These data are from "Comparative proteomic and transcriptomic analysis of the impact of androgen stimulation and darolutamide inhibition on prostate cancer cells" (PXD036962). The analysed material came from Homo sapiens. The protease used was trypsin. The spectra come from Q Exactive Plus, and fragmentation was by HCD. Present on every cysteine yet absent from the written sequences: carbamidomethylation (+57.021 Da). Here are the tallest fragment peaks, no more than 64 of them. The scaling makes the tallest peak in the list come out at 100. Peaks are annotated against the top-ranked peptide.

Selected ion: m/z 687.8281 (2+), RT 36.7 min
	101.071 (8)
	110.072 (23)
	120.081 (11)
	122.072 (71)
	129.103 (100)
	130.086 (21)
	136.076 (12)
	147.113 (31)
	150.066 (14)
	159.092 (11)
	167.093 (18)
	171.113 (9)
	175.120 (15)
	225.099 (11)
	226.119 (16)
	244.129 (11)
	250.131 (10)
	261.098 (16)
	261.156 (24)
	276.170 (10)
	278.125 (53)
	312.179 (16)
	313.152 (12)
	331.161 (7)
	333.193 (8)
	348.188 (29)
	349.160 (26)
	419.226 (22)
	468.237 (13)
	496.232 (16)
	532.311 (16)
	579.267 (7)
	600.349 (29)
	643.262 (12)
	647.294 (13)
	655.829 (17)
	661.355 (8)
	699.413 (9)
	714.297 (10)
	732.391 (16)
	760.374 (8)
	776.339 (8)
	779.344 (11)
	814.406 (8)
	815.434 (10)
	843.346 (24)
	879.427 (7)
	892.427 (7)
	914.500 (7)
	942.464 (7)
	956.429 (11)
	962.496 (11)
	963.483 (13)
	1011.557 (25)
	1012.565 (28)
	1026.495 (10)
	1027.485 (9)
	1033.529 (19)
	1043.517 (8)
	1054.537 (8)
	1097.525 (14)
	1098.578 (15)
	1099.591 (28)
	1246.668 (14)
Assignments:
129.10 → y1-H2O
147.11 → y1
348.19 → y3
261.16 → y2
843.35 → b7
110.07 → imm(H)
419.23 → y4
130.09 → y1-NH3
732.39 → y7
532.31 → y5
643.26 → b5
120.08 → imm(F)
956.43 → b8
244.13 → y2-NH3
714.30 → b6
101.07 → imm(Q)
661.36 → y6
331.16 → y3-NH3
Sequence: (+27.99)-HQAFMAELASNK
Estimated confidence: high, 85%
Share of listed intensity explained: 35%
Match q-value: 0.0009
From protein: Spectrin beta chain, non-erythrocytic 1 (SPTBN1, Q01082)
Observed mass: 1373.642 Da
Stretches of unproven order: H1-M5